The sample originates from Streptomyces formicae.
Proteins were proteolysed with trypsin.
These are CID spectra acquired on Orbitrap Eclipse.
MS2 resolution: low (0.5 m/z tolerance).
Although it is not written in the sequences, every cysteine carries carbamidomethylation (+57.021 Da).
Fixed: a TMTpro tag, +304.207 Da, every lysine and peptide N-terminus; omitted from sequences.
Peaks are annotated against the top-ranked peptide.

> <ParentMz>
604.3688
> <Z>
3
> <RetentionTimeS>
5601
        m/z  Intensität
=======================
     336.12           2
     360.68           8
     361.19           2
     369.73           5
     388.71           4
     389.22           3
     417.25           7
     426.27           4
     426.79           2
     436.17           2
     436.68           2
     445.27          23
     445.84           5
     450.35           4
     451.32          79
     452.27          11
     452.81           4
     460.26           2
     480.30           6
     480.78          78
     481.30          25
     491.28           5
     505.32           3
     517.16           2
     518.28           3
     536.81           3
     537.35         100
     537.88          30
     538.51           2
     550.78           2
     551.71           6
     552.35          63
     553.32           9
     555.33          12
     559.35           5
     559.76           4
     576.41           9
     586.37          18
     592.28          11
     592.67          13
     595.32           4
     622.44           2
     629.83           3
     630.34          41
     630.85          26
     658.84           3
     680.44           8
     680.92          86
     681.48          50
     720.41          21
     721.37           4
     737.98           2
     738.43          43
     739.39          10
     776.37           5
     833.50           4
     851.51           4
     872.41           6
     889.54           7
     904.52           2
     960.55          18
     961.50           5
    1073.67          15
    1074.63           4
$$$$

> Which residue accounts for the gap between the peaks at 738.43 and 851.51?
The two peaks differ by 113.08; this matches leucine or isoleucine (L/I), residue mass 113.08.

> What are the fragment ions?
537.35 b7++
680.92 b9++
451.32 y1
480.78 b6++
552.35 y2
738.43 y3
630.34 b8++
445.27 b5++
720.41 y3-H2O
960.55 b6
1073.67 b7
452.27 y1 iso1
739.39 y3 iso1
553.32 y2 iso1
889.54 b5
961.50 b6 iso1
776.37 b4
369.73 y3++
1074.63 b7 iso1
851.51 y4
833.50 y4-H2O
426.27 y4++
518.28 y6++
904.52 y5-H2O

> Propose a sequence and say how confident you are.
1. TQELIAIWTK, probability 99%

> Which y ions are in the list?
y1, y2, y3, y4 and y6.

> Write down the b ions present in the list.
b4, b5, b6, b7, b8 and b9.

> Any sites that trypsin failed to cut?
None present.